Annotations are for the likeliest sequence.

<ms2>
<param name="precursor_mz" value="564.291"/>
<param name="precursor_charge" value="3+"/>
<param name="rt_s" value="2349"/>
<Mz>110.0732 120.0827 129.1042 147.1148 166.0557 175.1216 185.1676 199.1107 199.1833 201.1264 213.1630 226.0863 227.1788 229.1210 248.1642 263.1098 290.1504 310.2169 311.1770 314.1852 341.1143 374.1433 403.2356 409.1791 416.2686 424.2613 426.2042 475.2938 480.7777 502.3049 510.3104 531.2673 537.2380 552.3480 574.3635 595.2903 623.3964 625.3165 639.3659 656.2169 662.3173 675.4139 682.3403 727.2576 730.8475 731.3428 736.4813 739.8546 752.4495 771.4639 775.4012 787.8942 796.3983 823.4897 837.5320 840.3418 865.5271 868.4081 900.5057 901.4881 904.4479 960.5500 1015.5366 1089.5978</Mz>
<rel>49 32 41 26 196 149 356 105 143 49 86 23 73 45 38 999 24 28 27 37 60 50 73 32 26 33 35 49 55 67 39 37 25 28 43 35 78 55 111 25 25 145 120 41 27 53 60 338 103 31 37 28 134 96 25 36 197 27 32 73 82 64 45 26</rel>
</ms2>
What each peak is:
| m/z | ion |
|---|---|
| 175.1216 | y1 +R |
| 290.1504 | y2 +D |
| 403.2356 | y3 +L |
| 502.3049 | y4 +V |
| 639.3659 | y5 +H |
| 752.4495 | y6 +L |
| 823.4897 | y7 +A |
| 960.5500 | y8 +H |
| 480.7777 | y8 2+ |
| 1089.5978 | y9 +E |
| 625.3165 | y10 2+ +C[Carbamidomethyl] |
| 682.3403 | y11 2+ +N |
| 739.8546 | y12 2+ +D |
| 796.3983 | y13 2+ +L |
| 531.2673 | y13 3+ |
| 213.1630 | b2 +VL |
| 730.8475 | y12-H2O 2+ |
| 731.3428 | y12-NH3 2+ |
| 185.1676 | a2 |
| 110.0732 | imm. H |
Peptide matches:
1. VLDNC[Carbamidomethyl]EHALHVLDR (99%)
Calculated monoisotopic mass: 1689.8257 Da
Intensity explained: 38%
Source protein: Asparagine--tRNA ligase (asnS, A0AAW8RH71)
Protein's organism: Carnobacterium divergens

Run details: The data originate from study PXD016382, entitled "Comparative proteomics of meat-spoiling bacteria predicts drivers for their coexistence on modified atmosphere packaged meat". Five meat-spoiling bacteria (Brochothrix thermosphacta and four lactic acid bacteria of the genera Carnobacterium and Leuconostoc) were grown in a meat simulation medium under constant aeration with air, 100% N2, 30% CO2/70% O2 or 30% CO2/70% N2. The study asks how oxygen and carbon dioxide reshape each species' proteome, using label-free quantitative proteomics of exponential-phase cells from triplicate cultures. Sample conditions: material: bacterial cells; medium: meat simulation medium; time: exponential growth phase. Digestion: trypsin. Measured on Q Exactive HF-X (HCD).